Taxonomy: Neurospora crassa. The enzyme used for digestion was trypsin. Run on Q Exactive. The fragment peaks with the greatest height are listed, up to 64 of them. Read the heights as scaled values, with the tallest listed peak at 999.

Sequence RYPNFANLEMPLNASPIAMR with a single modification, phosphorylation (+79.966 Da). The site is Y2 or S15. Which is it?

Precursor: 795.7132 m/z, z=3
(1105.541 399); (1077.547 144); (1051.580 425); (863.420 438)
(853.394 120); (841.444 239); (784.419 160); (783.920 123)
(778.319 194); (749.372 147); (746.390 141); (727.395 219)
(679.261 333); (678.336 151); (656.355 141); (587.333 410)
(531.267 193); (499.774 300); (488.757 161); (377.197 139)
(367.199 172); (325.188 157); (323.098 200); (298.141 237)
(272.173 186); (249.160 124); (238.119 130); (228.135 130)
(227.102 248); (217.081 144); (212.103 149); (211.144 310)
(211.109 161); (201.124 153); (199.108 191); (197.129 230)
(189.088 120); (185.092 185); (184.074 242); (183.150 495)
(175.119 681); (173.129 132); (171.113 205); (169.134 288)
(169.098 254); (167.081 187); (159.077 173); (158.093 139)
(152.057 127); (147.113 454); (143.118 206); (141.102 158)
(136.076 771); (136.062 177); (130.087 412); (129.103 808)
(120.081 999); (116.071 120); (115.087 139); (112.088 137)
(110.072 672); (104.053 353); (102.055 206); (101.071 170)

The modification is located at S15, i.e. RYPNFANLEMPLNAS[+79.9663]PIAMR. Supporting ion data: b(4) at 531.267, b(7) at 863.420 and b(9) at 1105.541. Fit: S15, not Y2.

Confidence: high
Peak labels:
ion	m/z
y(1)	175.12
y(3)	377.20
y(5)	587.33
b(4)	531.27
b(5)	678.34
b(6)	749.37
b(7)	863.42
b(8)^2	488.76
b(9)	1105.54
y(1)-17	158.09
y(6)-98	656.36
y(7)-98	727.40
y(10)-98	1051.58
a(9)	1077.55
internal PLN	325.19
immonium E	102.06
immonium M	104.05
immonium R-17	112.09
immonium F	120.08
immonium Y	136.08